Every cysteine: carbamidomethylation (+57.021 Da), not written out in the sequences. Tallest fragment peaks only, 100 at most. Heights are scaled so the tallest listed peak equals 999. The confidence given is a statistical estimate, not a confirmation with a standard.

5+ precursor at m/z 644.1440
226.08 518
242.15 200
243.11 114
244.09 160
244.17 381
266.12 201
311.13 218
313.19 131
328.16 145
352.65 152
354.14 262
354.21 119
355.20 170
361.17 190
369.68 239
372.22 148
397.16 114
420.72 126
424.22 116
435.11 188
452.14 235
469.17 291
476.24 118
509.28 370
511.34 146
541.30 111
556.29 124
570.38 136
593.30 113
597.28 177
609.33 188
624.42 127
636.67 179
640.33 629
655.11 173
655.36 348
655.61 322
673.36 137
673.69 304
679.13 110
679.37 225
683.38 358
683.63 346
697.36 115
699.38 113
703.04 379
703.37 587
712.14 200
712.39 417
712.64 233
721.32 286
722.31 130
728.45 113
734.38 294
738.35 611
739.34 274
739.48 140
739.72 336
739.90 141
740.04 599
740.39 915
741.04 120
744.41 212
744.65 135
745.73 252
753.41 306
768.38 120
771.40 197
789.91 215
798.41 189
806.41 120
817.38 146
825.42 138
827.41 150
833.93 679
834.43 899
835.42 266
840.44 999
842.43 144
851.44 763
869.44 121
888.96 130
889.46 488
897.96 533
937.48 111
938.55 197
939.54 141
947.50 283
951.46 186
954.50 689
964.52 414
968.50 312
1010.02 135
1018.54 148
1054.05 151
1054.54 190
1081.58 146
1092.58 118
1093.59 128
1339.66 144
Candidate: ENQDIRLLQAQLQAQKEELQSLMHQPK
Confidence in the match: very strong
PTMs: none | Calculated monoisotopic mass: 3215.6721 Da | Share of listed intensity explained: 61% | Backbone bonds with an ion: 19 of 26 | Protein: Pre-B-cell leukemia transcription factor-interacting protein 1 (PBXIP1, Q96AQ6) | Organism: Homo sapiens | Observed mass: 3215.684 Da | Stretches of unproven order: E1-N2, Q3-L7, P26-K27
Assignments: 226.08 b2-H2O+, 242.15 internal-LQ, 243.11 internal-NQ, 244.09 b2+, 244.17 y2+, 266.12 internal-HQ, 313.19 internal-LQA, 328.16 internal-QAQ, 354.14 b3-H2O+, 354.21 y3-H2O+, 355.20 y3-NH3+, 369.68 b6-H2O++, 372.22 y3+, 397.16 internal-MHQ, 420.72 y7++, 469.17 b4-H2O+, 476.24 y8-NH3++, 509.28 y4+, 511.34 internal-RLLQ, 541.30 y9++, 556.29 y14+++, 636.67 y16+++, 640.33 y5+, 679.37 y17+++, 703.04 y18+++, 703.37 b12-NH3++, 734.38 y12++, 738.35 b6-H2O+, 739.34 b6-NH3+, 745.73 y19+++, 753.41 y6+, 789.91 y13-NH3++, 798.41 y13++, 825.42 y14-NH3++, 833.93 y14++, 834.43 y14++ isotope, 840.44 y7+, 851.44 b7-H2O+, 869.44 b7+, 888.96 y15-H2O++, 889.46 y15-NH3++, 897.96 y15++, 951.46 y8-NH3+, 954.50 y16++, 964.52 b8-H2O+, 968.50 y8+, 1010.02 y17-NH3++, 1018.54 y17++, 1054.05 y18++, 1081.58 y9+, 1092.58 b9-H2O+, 1093.59 b9-H2O+ isotope, 1339.66 y11+

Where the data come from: Organism of origin: Homo sapiens. The sample: strain: U2OS; treatment: untreated; time: 0 h; extract: His10-SUMO-2 conjugate purification (denaturing). The digestion used trypsin. Method used for fragmentation: HCD.